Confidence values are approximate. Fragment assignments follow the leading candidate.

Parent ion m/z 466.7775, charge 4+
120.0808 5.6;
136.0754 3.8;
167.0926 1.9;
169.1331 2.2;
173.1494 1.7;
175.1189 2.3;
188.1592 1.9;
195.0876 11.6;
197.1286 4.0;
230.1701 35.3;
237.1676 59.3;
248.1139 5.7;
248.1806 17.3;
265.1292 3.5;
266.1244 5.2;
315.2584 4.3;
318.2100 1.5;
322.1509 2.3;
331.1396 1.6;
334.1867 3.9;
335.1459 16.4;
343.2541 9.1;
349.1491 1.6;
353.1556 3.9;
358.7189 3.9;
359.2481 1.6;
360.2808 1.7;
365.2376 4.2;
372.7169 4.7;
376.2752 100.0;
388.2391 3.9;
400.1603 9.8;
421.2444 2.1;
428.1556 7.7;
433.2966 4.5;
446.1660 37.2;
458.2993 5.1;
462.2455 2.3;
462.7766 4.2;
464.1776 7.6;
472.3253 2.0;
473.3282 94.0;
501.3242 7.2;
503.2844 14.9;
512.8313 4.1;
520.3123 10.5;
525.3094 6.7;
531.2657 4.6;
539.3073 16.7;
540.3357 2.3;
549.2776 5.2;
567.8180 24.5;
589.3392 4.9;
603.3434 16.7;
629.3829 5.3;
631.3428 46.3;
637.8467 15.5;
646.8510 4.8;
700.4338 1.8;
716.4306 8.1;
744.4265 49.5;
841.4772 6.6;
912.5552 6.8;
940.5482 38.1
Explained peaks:
376.2752: y1
473.3282: y2
237.1676: y2^2
462.7766: y7^2
343.2541: b1
503.2844: b2
631.3428: b3
744.4265: b4
841.4772: b5
940.5482: b6
539.3073: b7^2
567.8180: b8^2
646.8510: b10^2
359.2481: y1-NH3
637.8467: b10-H2O^2
315.2584: a1
716.4306: a4
912.5552: a6
167.0926: internal HG-CO
169.1331: internal PV-CO
195.0876: internal HG
197.1286: internal PV
266.1244: internal HGA
334.1867: internal PVH
353.1556: internal HGAS
462.2455: internal PVHGA
549.2776: internal PVHGAS
230.1701: cleaved tag
ID: (tmt)-LC(cam)QIPVHGASVPK(tmt) (confident, 99%)
Calculated monoisotopic mass: 1863.0806 Da; Precursor error: +0.1 ppm; Bonds covered: 11 of 12; Taxon: Homo sapiens; Precursor neutral mass: 1863.081 Da; Order not shown by the fragments: A9-S10

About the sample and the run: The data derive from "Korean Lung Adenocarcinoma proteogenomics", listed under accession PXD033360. Sample source (organism): Homo sapiens. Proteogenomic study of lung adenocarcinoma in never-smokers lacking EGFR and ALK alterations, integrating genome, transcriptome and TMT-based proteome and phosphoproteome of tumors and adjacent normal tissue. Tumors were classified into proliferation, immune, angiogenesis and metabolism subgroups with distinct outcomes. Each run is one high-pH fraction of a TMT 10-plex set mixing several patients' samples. Sample details: material: lung tissue; clinical group: never-smoker lung adenocarcinoma without EGFR or ALK alteration; extract: tryptic peptides, high-pH reversed-phase fraction, global proteome; fraction: 18. The digest was prepared with trypsin. The peptide ions were fragmented by HCD; the mass spectrometer was Q Exactive.